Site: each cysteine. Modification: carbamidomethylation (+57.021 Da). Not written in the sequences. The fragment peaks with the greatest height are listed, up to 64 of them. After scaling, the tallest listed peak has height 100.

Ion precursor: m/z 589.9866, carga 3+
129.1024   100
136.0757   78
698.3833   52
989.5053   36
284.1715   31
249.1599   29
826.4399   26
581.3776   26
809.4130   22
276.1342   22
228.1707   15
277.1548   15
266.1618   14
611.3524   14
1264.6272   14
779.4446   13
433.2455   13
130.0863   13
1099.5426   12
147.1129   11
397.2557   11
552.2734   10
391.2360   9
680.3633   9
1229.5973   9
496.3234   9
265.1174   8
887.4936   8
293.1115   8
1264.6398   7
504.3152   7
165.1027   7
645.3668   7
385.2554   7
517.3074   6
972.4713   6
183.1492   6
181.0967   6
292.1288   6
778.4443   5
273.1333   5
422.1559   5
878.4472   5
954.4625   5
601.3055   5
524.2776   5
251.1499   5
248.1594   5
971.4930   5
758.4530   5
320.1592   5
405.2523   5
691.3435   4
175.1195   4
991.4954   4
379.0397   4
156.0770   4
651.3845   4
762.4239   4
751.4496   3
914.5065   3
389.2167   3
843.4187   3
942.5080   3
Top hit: KELVAVESDSEPVPIR - 60%; another sequence or form - 40%
Measured neutral mass: 1766.938 Da
Assignments: 175.12 y1, 385.26 y3, 581.38 y5, 971.49 b9, 779.44 y7-H2O, 751.45 b7-H2O, 954.46 b9-NH3

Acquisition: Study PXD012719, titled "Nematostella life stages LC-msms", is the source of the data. This sample is of Nematostella vectensis origin. Digestion was done with trypsin. Instrument of acquisition: Q Exactive. The peak lists were processed by MaxQuant, which moves fragments of known charge to their 1+ m/z.